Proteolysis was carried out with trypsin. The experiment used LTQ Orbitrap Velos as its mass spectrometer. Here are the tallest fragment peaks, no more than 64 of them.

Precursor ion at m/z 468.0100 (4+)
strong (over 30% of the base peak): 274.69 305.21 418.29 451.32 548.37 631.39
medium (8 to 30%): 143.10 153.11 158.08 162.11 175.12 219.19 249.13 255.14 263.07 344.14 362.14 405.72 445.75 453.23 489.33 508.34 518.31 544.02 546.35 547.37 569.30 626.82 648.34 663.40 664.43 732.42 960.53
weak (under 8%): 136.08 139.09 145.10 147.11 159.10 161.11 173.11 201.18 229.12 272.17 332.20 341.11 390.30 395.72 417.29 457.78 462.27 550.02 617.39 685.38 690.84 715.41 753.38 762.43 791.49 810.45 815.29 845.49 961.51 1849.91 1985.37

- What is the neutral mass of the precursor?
  Neutral mass = 4 × (m/z − 1.00728) = 1868.011 Da.

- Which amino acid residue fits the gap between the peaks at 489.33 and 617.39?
  For a gap of 128.06, the match is glutamine (Q), with residue mass 128.06.

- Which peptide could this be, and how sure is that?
  * [iTRAQ8plex]-LAQDLDVM[Oxidation]DPK[iTRAQ8plex] (prob. 99%)

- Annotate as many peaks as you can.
  451.32 = y1, 548.37 = y2, 274.69 = y2^2, 663.40 = y3, 332.20 = y3^2, 405.72 = y4^2, 569.30 = y7^2, 626.82 = y8^2, 690.84 = y9^2, 418.29 = b1, 489.33 = b2, 617.39 = b3, 732.42 = b4, 845.49 = b5, 960.53 = b6, 390.30 = a1, 229.12 = int. DL, 263.07 = int. M[Oxidation]D, 344.14 = int. DLD, 362.14 = int. DVM[Oxidation], 305.21 = whole tag